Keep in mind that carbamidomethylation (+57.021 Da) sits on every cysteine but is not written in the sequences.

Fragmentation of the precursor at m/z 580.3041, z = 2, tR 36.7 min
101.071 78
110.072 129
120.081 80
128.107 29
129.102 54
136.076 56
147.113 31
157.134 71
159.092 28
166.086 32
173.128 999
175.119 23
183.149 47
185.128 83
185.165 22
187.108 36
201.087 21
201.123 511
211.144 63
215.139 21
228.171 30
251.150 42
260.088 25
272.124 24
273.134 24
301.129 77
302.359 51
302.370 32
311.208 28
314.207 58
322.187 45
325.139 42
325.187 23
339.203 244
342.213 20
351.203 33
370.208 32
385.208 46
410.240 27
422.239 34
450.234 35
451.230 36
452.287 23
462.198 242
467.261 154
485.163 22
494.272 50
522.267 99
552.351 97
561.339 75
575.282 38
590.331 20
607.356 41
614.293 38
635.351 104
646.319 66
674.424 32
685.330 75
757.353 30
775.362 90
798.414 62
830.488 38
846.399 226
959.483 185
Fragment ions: 325.14 (y2 +YE(me)) | 462.20 (y3 +H) | 575.28 (y4 +L) | 646.32 (y5 +A) | 775.36 (y6 +E) | 846.40 (y7 +A) | 959.48 (y8 +I) | 201.12 (b2 +TV) | 314.21 (b3 +I) | 757.35 (y6-H2O) | 173.13 (a2) | 157.13 (int. IA-CO) | 185.13 (int. IA) | 201.09 (int. AE) | 251.15 (int. LH) | 272.12 (int. AEA) | 273.13 (int. HY-CO) | 301.13 (int. HY) | 322.19 (int. ALH) | 385.21 (int. IAEA) | 451.23 (int. EALH) | 110.07 (imm(H)) | 136.08 (imm(Y))
Match: TVIAEALHYE(me) (prob. 0.90)
Modifications: methylation on E10
Formula: C53H82N12O17
Calculated monoisotopic mass: 1158.5921 Da
Matched intensity: 60%
Bonds covered: 7 of 9
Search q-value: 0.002
Observed mass: 1158.594 Da
Order taken from the database: T1-V2, Y9-E10

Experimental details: The material is from Legionella pneumophila. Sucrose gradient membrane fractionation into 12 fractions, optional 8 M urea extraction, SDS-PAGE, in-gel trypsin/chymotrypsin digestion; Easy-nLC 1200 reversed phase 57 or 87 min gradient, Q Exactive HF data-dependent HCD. Proteolytic enzyme: trypsin. The spectra were recorded with HCD fragmentation.